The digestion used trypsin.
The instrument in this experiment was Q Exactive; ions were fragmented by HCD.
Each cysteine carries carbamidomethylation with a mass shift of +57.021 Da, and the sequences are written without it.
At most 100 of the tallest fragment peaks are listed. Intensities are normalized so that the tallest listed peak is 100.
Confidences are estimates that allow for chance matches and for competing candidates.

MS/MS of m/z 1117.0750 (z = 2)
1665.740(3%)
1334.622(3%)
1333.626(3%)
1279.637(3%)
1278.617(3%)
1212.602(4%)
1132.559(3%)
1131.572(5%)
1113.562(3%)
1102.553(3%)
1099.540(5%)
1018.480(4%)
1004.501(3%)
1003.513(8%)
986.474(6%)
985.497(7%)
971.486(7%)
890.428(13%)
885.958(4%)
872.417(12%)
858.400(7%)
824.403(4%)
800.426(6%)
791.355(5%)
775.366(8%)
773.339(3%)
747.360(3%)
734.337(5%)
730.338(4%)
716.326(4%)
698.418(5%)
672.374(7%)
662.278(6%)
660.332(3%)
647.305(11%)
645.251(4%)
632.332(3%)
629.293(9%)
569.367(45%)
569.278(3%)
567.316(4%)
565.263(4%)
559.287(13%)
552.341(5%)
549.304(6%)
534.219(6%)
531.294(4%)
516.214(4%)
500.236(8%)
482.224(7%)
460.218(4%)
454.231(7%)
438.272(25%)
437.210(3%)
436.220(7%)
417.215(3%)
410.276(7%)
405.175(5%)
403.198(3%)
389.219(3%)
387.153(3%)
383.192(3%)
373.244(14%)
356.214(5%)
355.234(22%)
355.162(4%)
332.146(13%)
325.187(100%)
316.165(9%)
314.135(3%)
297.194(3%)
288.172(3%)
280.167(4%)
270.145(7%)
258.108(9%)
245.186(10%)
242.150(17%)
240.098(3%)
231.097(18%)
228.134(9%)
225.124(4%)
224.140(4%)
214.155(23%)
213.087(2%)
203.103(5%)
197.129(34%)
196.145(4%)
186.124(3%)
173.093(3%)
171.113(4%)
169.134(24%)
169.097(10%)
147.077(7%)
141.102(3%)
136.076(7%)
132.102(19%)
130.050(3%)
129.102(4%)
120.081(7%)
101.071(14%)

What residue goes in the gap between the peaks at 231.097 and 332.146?
The step is 101.049; threonine (T) has residue mass 101.048 and matches it.

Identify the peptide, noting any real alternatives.
TETPAFSGVLQFEQEPVQIL
Est. probability: 99%

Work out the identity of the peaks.
101.071: imm. Q, 120.081: imm. F, 132.102: y1, 203.103: a2, 213.087: b2-H2O, 231.097: b2, 245.186: y2, 270.145: int. TPA, 314.135: b3-H2O, 316.165: int. PAF, 325.187: int. PVQ, 332.146: b3, 355.162: int. QEP, 355.234: y3-H2O, 373.244: y3, 387.153: int. EQE, 389.219: int. LQF, 403.198: int. PAFS, 405.175: int. QFE, 417.215: int. TPAF, 438.272: int. PVQI, 454.231: int. QEPV, 460.218: int. PAFSG, 482.224: b5-H2O, 500.236: b5, 534.219: int. FEQE, 552.341: y5-NH3, 559.287: int. PAFSGV, 569.367: y5, 629.293: b6-H2O, 647.305: b6, 698.418: y6, 716.326: b7-H2O, 734.337: b7, 791.355: b8, 872.417: b9-H2O, 890.428: b9, 985.497: b10-H2O, 1003.513: b10, 1113.562: b11-H2O, 1131.572: b11

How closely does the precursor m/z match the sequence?
By calculation the m/z is 1117.0730, which means an error of +1.8 ppm.

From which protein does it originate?
F-ATPase gamma subunit (Mp_5g19870, A0AAF6BK76), residues 293 to 312; number of other genes with the same peptide: 1.

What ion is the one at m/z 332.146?
At m/z 332.146 the ion is b3, which denotes the first 3 residues (TET), charge 1+.